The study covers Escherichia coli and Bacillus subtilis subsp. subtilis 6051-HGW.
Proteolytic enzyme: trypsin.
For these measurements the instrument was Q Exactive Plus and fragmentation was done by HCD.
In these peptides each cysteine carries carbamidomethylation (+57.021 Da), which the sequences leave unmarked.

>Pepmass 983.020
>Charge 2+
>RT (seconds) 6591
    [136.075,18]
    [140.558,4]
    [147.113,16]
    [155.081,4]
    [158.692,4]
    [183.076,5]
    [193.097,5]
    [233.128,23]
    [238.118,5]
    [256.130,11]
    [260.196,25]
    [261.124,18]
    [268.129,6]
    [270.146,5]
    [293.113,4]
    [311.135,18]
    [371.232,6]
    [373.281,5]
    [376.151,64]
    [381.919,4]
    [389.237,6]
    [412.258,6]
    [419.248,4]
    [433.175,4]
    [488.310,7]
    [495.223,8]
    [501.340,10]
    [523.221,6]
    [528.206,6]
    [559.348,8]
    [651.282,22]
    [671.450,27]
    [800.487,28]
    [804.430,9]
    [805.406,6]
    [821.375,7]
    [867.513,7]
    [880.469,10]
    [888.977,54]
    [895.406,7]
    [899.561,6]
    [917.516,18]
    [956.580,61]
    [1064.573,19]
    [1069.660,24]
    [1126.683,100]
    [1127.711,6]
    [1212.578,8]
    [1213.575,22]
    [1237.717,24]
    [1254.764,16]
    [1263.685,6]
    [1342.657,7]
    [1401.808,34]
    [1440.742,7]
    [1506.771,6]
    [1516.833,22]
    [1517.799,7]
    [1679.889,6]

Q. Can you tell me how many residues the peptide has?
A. A total of 18 residues.

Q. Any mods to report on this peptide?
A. None.

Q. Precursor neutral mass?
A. 1964.025 Da, found by subtracting 1.00728 from the m/z and multiplying the difference by 2.

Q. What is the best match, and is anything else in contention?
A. TSPYDFQGLGVEGLQILK
Confidence: secure
Competing matches: n/a

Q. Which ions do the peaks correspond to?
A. y1 147.113 | y2 260.196 | y3 373.281 | y4 501.340 | y6 671.450 | y7 800.487 | y8 899.561 | y9 956.580 | y10 1069.660 | y11 1126.683 | y13 1401.808 | y14 1516.833 | y15 1679.889 | y16^2 888.977 | y12-NH3 1237.717 | y16-NH3^2 880.469 | b3-H2O 268.129 | int PY-CO 233.128 | int PY 261.124 | int PYD 376.151 | int GLQI 412.258 | int PYDF 523.221 | Imm-Y 136.075

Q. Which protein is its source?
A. Protein AroA(G) (aroA, P39912, Bacillus subtilis), residues 158 to 175.